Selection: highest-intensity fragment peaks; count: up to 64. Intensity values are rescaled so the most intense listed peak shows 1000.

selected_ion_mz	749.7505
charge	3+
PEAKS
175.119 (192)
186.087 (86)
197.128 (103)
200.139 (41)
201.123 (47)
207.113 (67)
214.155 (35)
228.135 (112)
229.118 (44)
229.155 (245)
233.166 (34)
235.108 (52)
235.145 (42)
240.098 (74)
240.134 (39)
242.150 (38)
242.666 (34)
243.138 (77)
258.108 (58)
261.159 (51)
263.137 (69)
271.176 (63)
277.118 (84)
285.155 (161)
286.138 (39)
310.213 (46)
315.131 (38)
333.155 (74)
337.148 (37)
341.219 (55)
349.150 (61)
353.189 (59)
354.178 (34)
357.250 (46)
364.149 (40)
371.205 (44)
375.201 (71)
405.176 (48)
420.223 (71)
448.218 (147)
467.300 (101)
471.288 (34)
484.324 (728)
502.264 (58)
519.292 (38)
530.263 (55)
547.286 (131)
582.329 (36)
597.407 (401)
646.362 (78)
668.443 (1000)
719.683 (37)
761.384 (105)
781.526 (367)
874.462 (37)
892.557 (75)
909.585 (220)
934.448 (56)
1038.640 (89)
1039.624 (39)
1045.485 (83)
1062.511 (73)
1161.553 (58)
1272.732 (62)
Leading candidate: VGQYVVDLTSFEQLALPVLR
Match probability: 99%
Also possible: none close
Modifications: none; Theoretical neutral mass: 2246.2311 Da; Error: -0.6 ppm; Matched intensity: 74%; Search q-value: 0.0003; Protein: Cancer-related nucleoside-triphosphatase (NTPCR, Q9BSD7); Stretches of unproven order: V1-Q3, V6-D7, S10-E12, P17-L19
Ions assigned:
175.119: y1
484.324: y4
242.666: y4^2
597.407: y5
668.443: y6
781.526: y7
909.585: y8
1272.732: y11
285.155: b3
448.218: b4
547.286: b5
761.384: b7
874.462: b8
271.176: y2-17
467.300: y4-17
892.557: y8-17
530.263: b5-17
420.223: a4
519.292: a5
186.087: internal GQ
197.128: internal PV
201.123: internal DL-28
207.113: internal SF-28
214.155: internal QL-28
229.118: internal DL
235.108: internal SF
235.145: internal YV-28
240.098: internal EQ-18
242.150: internal QL
258.108: internal EQ
263.137: internal YV
277.118: internal FE
310.213: internal LPV
349.150: internal GQY
364.149: internal SFE
405.176: internal FEQ

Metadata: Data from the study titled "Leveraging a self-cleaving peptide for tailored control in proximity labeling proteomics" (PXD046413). organism=Homo sapiens. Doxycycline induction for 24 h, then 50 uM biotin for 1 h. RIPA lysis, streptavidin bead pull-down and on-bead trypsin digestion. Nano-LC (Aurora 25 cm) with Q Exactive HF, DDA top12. Sample details: material: cells; extract: streptavidin pull-down of biotinylated proteins. The sample was digested using trypsin. The measurements were made on Q Exactive HF. Multiply charged fragments may be listed at their singly charged m/z, since the data were charge-deconvoluted.